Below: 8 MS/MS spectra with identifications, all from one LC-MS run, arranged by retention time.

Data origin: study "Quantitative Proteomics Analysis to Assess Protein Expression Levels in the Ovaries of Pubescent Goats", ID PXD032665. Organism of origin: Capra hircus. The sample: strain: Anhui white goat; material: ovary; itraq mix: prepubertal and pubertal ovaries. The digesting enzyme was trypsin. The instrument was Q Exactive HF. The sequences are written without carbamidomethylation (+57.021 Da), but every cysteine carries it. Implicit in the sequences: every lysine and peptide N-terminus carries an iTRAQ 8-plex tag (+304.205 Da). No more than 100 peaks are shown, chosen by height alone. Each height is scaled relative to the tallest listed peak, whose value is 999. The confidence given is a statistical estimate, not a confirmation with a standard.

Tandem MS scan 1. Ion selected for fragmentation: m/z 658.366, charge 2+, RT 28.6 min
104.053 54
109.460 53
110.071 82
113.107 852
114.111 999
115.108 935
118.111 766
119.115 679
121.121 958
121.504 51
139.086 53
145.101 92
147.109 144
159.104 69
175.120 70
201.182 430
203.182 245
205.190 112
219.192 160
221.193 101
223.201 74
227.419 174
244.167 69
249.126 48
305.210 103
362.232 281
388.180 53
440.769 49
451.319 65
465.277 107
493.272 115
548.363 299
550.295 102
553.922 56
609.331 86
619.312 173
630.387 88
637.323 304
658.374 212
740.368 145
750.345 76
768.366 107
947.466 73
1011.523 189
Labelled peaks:
ion	m/z
reporter	114.11
reporter	121.12
reporter	115.11
reporter	113.11
reporter	118.11
reporter	119.12
b_4	637.32
y_2	548.36
b_1	362.23
b_4-H2O	619.31
a_5	740.37
b_2	493.27
b_5	768.37
a_2	465.28
cleaved tag	305.21
b_3	550.30
a_4	609.33
b_5-H2O	750.35
y_1	451.32
imm. M	104.05
Putative IDs: {"GMGSMPK": "99%"}
Mods: only the fixed ones | Elemental formula: C42[13C]14H98N14[15N]2O15S2 | Calculated mass: 1314.7249 Da

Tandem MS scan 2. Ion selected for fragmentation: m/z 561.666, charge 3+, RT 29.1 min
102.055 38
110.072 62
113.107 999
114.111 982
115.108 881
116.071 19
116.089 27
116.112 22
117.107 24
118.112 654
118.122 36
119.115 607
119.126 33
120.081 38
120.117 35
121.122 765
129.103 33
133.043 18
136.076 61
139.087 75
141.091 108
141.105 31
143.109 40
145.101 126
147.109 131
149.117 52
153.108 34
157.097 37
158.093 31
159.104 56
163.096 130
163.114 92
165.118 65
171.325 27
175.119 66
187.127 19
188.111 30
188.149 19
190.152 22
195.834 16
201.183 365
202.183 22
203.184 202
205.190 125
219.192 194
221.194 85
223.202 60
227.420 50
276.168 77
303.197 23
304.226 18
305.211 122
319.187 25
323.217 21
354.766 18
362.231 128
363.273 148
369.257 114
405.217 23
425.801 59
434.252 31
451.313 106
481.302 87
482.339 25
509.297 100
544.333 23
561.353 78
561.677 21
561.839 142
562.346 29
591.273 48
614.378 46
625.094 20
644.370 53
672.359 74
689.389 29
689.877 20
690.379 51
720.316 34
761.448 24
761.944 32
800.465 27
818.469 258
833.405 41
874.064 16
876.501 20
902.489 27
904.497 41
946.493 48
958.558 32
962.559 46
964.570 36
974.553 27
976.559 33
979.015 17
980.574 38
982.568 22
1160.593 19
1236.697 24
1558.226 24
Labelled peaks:
ion	m/z
reporter	113.11
reporter	114.11
reporter	115.11
reporter	121.12
reporter	118.11
reporter	119.12
cleaved tag	305.21
b_1²⁺	369.26
y_2	276.17
y_1	175.12
b_2²⁺	425.80
y_8	946.49
y_5	591.27
y_7	833.41
imm. E	102.06
reporter	118.12
reporter	120.12
y_6	720.32
y_1-NH3	158.09
b_3²⁺	482.34
reporter	117.11
reporter	116.11
Putative IDs: {"KLLEGEETR": "90%"}
Mods: only the fixed ones | Elemental formula: C59[13C]14H127N19[15N]2O23 | Calculated mass: 1681.9824 Da

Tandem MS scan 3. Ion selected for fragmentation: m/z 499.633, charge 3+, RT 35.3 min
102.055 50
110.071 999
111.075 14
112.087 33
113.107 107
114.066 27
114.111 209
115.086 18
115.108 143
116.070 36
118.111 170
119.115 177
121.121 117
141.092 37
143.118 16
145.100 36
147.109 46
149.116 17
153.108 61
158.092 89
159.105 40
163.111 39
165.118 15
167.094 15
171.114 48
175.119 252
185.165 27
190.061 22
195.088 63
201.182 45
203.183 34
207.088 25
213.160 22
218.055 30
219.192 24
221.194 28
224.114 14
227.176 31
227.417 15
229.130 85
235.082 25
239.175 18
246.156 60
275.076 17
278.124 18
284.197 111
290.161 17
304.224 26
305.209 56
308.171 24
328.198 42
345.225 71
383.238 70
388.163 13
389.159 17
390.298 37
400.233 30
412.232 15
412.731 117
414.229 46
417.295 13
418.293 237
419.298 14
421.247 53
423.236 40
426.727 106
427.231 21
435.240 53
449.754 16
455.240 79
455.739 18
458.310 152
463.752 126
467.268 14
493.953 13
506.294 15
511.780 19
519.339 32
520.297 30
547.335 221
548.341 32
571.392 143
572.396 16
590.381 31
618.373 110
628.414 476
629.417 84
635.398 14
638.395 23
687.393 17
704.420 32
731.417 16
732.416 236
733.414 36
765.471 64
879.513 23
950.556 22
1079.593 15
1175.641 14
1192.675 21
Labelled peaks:
ion	m/z
imm. H	110.07
y_6	628.41
y_1	175.12
b_1	418.29
b_4	732.42
b_2	547.34
reporter	114.11
reporter	119.12
reporter	118.11
y_4	458.31
reporter	115.11
y_5	571.39
b_6²⁺	463.75
reporter	121.12
int. GLL	284.20
b_3	618.37
reporter	113.11
b_5-NH3²⁺	426.73
y_1-NH3	158.09
y_2-NH3	229.13
y_6 isotope	629.42
b_6-NH3²⁺	455.24
y_3	345.23
y_7²⁺	383.24
y_7	765.47
int. HG	195.09
y_2	246.16
cleaved tag	305.21
b_5²⁺	435.24
imm. E	102.06
int. GL	171.11
y_3-NH3	328.20
a_1	390.30
b_4 isotope	733.41
imm. R-NH3	112.09
a_2	519.34
a_4	704.42
b_2 isotope	548.34
a_3	590.38
int. LL	227.18
b_7²⁺	520.30
int. LV-CO	185.17
int. HGL	308.17
y_8	879.51
y_9	950.56
int. LV	213.16
b_5-NH3²⁺ isotope	427.23
b_7-NH3²⁺	511.78
b_6-NH3²⁺ isotope	455.74
int. GL-CO	143.12
y_5 isotope	572.40
y_10	1079.59
int. HG-CO	167.09
b_1 isotope	419.30
y_9-NH3²⁺	467.27
imm. H isotope	111.08
precursor-NH3³⁺	493.95
Putative IDs: {"LEANHGLLVAR": "99%"}
Mods: only the fixed ones | Elemental formula: C59[13C]7H113N20[15N]O18 | Calculated mass: 1495.8778 Da

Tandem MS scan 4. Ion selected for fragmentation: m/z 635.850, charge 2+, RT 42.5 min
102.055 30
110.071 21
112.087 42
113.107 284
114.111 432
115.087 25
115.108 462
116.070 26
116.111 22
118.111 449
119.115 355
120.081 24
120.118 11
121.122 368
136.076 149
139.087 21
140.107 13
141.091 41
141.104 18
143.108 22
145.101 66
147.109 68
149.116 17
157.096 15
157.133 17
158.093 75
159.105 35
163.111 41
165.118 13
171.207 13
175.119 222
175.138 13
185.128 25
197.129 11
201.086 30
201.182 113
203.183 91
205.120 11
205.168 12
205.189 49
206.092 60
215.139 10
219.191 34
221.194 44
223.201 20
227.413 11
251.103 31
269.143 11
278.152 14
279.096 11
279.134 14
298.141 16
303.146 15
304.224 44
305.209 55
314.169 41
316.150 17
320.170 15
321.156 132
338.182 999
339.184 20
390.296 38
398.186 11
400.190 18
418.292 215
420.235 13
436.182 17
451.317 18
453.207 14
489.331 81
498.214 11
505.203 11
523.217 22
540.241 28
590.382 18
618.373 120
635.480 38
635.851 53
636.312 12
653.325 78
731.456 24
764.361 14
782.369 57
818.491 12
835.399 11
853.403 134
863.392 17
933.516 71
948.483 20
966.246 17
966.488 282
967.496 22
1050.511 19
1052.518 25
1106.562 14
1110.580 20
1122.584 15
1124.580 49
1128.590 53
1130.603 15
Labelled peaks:
ion	m/z
y_2	338.18
reporter	115.11
reporter	118.11
reporter	114.11
reporter	121.12
reporter	119.12
reporter	113.11
y_1	175.12
b_1	418.29
imm. Y	136.08
y_7	853.40
y_2-NH3	321.16
b_3	618.37
b_2	489.33
y_5	653.33
y_1-NH3	158.09
b_6	933.52
y_6	782.37
precursor²⁺	635.85
imm. R-NH3	112.09
int. AEL	314.17
a_1	390.30
int. DY-CO	251.10
imm. E	102.06
int. AE	201.09
y_4	540.24
b_4	731.46
reporter	116.11
y_4-NH3	523.22
y_2 isotope	339.18
a_3	590.38
int. LSD	316.15
y_3-NH3	436.18
int. LSD-H2O	298.14
y_2-H2O	320.17
y_3	453.21
y_6-H2O	764.36
b_5	818.49
y_7-H2O	835.40
int. DY	279.10
reporter	120.12
Putative IDs: {"LAELSDYR": "99%"}
Mods: only the fixed ones | Elemental formula: C49[13C]7H91N14[15N]O18 | Calculated mass: 1269.6872 Da

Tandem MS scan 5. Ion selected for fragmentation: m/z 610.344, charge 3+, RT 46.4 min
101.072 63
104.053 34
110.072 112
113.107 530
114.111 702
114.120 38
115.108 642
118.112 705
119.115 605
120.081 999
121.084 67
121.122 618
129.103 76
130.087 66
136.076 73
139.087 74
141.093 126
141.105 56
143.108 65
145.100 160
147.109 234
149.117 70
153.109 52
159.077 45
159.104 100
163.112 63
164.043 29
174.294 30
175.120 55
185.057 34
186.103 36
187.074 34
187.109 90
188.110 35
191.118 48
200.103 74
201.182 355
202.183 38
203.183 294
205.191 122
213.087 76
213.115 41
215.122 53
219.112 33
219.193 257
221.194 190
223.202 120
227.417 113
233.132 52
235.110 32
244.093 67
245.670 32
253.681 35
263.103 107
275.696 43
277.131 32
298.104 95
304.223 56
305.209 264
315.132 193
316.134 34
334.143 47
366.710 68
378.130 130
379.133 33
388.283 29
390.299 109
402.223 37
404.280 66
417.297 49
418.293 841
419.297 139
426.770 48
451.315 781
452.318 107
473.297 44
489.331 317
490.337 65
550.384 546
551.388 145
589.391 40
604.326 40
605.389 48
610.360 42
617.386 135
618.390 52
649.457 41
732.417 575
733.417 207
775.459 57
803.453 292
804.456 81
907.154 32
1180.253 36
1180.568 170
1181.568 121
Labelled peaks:
ion	m/z
b_1	418.29
y_1	451.32
reporter	118.11
reporter	114.11
reporter	115.11
reporter	121.12
reporter	119.12
b_4	732.42
y_2	550.38
reporter	113.11
b_2	489.33
b_5	803.45
cleaved tag	305.21
b_4 isotope	733.42
b_8	1180.57
y_2 isotope	551.39
b_1 isotope	419.30
b_3	617.39
int. FDD	378.13
b_8 isotope	1181.57
a_1	390.30
y_1 isotope	452.32
int. FD	263.10
b_5 isotope	804.46
int. AQ	200.10
int. QD	244.09
b_2 isotope	490.34
imm. Q	101.07
a_5	775.46
b_3 isotope	618.39
int. AF-CO	191.12
y_2²⁺	275.70
y_3	649.46
a_3	589.39
reporter	114.12
int. AF	219.11
int. FDD isotope	379.13
Putative IDs: {"IAQDAFDDVVK": "99%"}
Mods: only the fixed ones | Elemental formula: C68[13C]14H133N19[15N]2O25 | Calculated mass: 1828.0192 Da

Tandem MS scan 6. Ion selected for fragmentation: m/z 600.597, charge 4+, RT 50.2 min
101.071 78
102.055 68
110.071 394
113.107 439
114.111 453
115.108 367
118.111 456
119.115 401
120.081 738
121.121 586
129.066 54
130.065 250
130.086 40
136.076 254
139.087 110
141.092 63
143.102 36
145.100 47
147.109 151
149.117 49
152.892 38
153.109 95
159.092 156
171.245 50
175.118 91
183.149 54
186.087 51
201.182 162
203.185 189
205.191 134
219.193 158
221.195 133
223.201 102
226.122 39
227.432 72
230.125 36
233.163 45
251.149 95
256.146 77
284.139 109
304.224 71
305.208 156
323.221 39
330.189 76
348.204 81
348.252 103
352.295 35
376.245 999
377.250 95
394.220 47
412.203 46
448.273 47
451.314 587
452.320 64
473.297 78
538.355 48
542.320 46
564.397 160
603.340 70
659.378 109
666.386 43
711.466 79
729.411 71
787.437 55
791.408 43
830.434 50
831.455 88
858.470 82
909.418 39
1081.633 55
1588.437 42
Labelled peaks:
ion	m/z
b_1	376.25
y_1	451.31
reporter	121.12
reporter	118.11
reporter	114.11
reporter	113.11
reporter	119.12
imm. H	110.07
reporter	115.11
y_2	564.40
imm. W	159.09
cleaved tag	305.21
b_3	659.38
int. PW	284.14
a_1	348.25
b_1 isotope	377.25
int. LH	251.15
b_6	858.47
y_3	711.47
imm. Q	101.07
b_2	473.30
b_9²⁺	603.34
y_1 isotope	452.32
y_7	1081.63
b_5	787.44
int. AG	129.07
int. GQ	186.09
y_9²⁺	666.39
Putative IDs: {"APWAGAPLHLGQGQFLK": "99%"}
Mods: only the fixed ones | Elemental formula: C99[13C]14H175N29[15N]2O26 | Calculated mass: 2398.3735 Da

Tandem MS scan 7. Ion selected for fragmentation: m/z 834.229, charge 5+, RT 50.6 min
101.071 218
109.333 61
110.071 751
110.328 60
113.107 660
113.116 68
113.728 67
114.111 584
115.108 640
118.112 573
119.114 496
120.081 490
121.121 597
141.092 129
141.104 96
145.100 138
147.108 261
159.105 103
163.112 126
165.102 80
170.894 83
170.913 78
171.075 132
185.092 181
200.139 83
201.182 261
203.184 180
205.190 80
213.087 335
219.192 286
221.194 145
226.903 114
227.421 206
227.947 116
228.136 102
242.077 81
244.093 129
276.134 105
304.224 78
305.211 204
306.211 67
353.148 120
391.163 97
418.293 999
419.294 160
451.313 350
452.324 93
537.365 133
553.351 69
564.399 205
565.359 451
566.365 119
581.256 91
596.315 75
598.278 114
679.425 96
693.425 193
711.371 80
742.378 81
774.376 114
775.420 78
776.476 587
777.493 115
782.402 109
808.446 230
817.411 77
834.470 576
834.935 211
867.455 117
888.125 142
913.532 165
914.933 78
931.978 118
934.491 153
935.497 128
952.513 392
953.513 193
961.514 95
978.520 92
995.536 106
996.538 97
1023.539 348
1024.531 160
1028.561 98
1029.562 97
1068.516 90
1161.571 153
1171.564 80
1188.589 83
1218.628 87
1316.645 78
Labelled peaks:
ion	m/z
b_1	418.29
imm. H	110.07
reporter	113.11
reporter	115.11
reporter	121.12
y_4	776.48
reporter	114.11
reporter	118.11
reporter	119.11
b_2	565.36
y_1	451.31
b_7	1023.54
int. PD	213.09
b_4	808.45
imm. Q	101.07
y_2	564.40
cleaved tag	305.21
b_3	693.43
int. PD-CO	185.09
y_5	913.53
b_1 isotope	419.29
b_6-H2O	934.49
a_2	537.37
int. QD	244.09
b_6-H2O isotope	935.50
b_2 isotope	566.37
int. PDGTLN	598.28
y_17³⁺	774.38
a_7	995.54
int. FQ	276.13
y_6	1028.56
a_7 isotope	996.54
y_6 isotope	1029.56
y_3	679.43
y_7	1188.59
y_7-NH3	1171.56
reporter	113.12
cleaved tag isotope	306.21
Putative IDs: {"LFQDSGAPDGTLNIIHGQHEAVNFICDHPDIK": "90%"}
Mods: only the fixed ones | Elemental formula: C170[13C]14H284N50[15N]2O56S | Calculated mass: 4166.1105 Da

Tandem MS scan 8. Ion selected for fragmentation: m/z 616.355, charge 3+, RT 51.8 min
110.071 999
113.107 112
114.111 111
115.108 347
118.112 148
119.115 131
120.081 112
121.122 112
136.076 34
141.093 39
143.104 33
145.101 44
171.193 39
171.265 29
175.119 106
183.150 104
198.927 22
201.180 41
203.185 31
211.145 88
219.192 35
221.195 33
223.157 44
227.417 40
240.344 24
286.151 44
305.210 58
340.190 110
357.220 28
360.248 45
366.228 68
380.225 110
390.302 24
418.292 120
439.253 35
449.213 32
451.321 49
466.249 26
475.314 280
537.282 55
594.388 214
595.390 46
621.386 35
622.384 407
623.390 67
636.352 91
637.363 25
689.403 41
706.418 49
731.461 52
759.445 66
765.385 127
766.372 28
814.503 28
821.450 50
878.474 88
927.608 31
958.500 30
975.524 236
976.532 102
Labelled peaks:
ion	m/z
imm. H	110.07
b_3	622.38
reporter	115.11
b_2	475.31
y_8	975.52
a_3	594.39
reporter	118.11
reporter	119.12
y_6	765.39
b_1	418.29
reporter	121.12
reporter	113.11
reporter	114.11
b_4²⁺	380.23
y_1	175.12
int. LP-CO	183.15
y_8 isotope	976.53
y_5	636.35
int. LP	211.15
y_7	878.47
b_3 isotope	623.39
b_4	759.45
cleaved tag	305.21
y_4	537.28
a_3 isotope	595.39
y_2-NH3	286.15
int. PLEV	439.25
imm. Y	136.08
y_3-NH3	449.21
y_8-NH3	958.50
y_3	466.25
a_1	390.30
Putative IDs: {"LGFHLPLEVAYQR": "99%"}
Mods: only the fixed ones | Elemental formula: C80[13C]7H135N22[15N]O21 | Calculated mass: 1846.0408 Da